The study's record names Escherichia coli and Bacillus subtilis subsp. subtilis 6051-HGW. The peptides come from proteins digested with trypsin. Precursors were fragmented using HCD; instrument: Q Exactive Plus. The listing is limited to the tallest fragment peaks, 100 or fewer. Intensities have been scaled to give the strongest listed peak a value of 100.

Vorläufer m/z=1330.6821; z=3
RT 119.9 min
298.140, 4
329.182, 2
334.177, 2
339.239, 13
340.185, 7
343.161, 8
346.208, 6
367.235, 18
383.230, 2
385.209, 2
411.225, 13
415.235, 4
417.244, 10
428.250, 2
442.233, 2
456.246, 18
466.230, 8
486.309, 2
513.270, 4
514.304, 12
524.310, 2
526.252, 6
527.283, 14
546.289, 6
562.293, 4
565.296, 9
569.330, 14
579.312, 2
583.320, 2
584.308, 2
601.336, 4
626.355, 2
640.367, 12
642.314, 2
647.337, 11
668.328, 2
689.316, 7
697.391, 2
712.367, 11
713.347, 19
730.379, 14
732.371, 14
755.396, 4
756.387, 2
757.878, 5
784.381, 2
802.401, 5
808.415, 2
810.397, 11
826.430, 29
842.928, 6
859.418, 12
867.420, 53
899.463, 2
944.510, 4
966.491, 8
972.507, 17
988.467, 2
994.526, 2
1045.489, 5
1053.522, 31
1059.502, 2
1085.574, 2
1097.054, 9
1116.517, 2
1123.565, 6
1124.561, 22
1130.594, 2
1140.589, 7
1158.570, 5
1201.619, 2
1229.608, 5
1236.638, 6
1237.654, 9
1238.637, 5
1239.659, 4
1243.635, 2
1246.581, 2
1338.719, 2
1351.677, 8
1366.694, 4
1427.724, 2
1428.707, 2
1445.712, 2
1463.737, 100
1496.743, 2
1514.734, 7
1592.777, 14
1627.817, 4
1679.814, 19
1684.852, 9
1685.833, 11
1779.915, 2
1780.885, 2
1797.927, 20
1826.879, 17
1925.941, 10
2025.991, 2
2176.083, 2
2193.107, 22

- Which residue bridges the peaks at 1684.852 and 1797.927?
  Here the gap is 113.075, a match for leucine or isoleucine (L/I) with its residue mass of 113.084.

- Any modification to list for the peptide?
  Nope.

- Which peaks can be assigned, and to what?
  346.208 is y3 +QAK | 417.244 is y4 +A | 546.289 is y5 +E | 647.337 is y6 +T | 810.397 is y7 +Y | 867.420 is y8 +G | 966.491 is y9 +V | 1053.522 is y10 +S | 1124.561 is y11 +A | 1237.654 is y12 +L | 1366.694 is y13 +E | 1463.737 is y14 +P | 732.371 is y14²⁺ | 1592.777 is y15 +E | 1679.814 is y16 +S | 1826.879 is y17 +F | 1925.941 is y18 +V | 2193.107 is y21 +PAV | 1097.054 is y21²⁺ | 1238.637 is y24²⁺ +LGI | 385.209 is b4 | 456.246 is b5 +A | 569.330 is b6 +I | 640.367 is b7 +A | 697.391 is b8 +G | 826.430 is b9 +E | 994.526 is b11 +PA | 1123.565 is b12 +E | 1236.638 is b13 +I | 1351.677 is b14 +D | 1514.734 is b15 +Y | 1627.817 is b16 +L | 1684.852 is b17 +G | 1797.927 is b18 +I | 329.182 is y3-NH3 | 1445.712 is y14-H2O | 2176.083 is y21-NH3 | 808.415 is b9-H2O | 1496.743 is b15-H2O | 1779.915 is b18-H2O | 428.250 is a5 | 298.140 is int(EPA) | 334.177 is int(YLG) | 340.185 is int(PEL) | 343.161 is int(AAEA) | 367.235 is int(PAVV) | 411.225 is int(PAEI) | 514.304 is int(PAVVF) | 526.252 is int(PAEID) | 601.336 is int(PAVVFS) | 689.316 is int(PAEIDY)

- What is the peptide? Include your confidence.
  IAAEAIAGEPAEIDYLGIPAVVFSEPELASVGYTEAQAK
ID confidence: confident, 99%
Alternatives: none found

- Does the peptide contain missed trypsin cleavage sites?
  Missed sites: 0.